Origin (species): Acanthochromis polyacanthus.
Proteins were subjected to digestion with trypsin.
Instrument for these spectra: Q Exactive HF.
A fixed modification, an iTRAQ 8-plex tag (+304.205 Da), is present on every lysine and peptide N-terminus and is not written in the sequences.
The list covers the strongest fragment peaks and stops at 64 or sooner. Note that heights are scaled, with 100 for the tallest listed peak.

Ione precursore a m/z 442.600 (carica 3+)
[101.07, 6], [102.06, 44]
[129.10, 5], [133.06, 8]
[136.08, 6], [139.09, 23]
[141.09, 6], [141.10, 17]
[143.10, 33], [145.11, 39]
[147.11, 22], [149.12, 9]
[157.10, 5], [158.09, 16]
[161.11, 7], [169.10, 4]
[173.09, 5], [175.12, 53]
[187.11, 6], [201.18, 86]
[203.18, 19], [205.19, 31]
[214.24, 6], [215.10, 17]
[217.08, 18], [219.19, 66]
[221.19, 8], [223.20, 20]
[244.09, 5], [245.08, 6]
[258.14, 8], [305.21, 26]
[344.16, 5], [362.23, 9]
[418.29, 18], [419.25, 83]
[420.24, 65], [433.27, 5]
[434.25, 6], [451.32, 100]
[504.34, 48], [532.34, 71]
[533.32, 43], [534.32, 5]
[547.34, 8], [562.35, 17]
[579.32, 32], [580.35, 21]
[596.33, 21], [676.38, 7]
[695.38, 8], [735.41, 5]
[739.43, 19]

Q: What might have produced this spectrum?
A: GGLVDEK
Probability: 98%
Other candidates: none

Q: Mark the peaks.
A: y1 (451.32), y3 (695.38), b1 (362.23), b2 (419.25), b3 (532.34), y2-H2O (562.35), a3 (504.34), immonium E (102.06), whole tag (305.21)

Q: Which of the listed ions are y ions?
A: y1 and y3.

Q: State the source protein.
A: C-terminal-binding protein 2 (A0A3Q1HY54), residues 1033 to 1039 (other genes whose proteins hold it: 5).